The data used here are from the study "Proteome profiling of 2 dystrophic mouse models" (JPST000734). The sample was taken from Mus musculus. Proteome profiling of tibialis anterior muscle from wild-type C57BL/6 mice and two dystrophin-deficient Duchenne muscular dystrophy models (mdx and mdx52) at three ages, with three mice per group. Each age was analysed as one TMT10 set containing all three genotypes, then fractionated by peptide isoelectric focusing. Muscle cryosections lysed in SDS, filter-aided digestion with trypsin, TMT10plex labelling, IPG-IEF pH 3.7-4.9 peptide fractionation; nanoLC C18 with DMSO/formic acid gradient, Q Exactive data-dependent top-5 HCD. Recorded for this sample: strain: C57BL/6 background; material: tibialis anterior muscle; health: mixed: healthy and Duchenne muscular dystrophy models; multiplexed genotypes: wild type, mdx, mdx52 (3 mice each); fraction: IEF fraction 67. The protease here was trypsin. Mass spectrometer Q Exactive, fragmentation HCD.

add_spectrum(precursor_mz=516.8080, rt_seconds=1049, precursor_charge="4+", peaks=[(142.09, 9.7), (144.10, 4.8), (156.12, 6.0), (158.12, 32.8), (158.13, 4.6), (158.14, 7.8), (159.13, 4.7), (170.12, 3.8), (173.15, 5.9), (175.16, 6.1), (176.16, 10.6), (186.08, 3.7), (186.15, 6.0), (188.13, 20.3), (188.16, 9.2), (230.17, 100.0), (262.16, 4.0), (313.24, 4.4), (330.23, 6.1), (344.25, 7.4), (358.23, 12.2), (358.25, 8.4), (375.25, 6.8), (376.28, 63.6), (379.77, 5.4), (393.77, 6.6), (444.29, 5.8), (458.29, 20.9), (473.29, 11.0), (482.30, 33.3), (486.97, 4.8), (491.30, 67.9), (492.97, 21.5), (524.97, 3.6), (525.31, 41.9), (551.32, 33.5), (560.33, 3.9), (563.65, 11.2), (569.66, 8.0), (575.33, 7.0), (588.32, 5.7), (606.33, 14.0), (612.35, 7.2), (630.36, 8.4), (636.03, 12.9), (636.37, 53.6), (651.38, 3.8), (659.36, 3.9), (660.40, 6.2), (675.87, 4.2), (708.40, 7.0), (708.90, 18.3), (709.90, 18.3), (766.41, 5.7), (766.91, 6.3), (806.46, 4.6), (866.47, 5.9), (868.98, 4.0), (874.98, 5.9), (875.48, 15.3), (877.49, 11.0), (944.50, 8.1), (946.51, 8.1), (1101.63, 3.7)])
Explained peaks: 230.17 is tag ion | 330.23 is a1 | 358.23 is b1 | 358.25 is b2++ | 376.28 is y1 | 393.77 is b3++ | 458.29 is b4++ | 473.29 is y2-H2O | 482.30 is y4++ | 486.97 is b7+++ | 491.30 is y2 | 525.31 is b8+++ | 551.32 is b6++ | 563.65 is b9+++ | 575.33 is y6++ | 588.32 is y3-H2O | 606.33 is y3 | 659.36 is int ADK(+229.16)N(+0.98) | 1101.63 is b6
Call: (+229.16)-QK(+229.16)AEADK(+229.16)N(+0.98)DK(+229.16)
Reliability: 99%
Alternatives: n/a
Modified residues: a TMT 6/10/11-plex tag on the N-terminus, a TMT 6/10/11-plex tag on K2, a TMT 6/10/11-plex tag on K7, deamidation on N8 and a TMT 6/10/11-plex tag on K10 | Calculated monoisotopic mass: 2063.2034 Da | Precursor mass error: -0.2 ppm | Intensity explained: 52% | Backbone bonds with an ion: 8 of 9 | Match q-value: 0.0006 | Observed mass: 2063.203 Da | Stretches of unproven order: A5-D6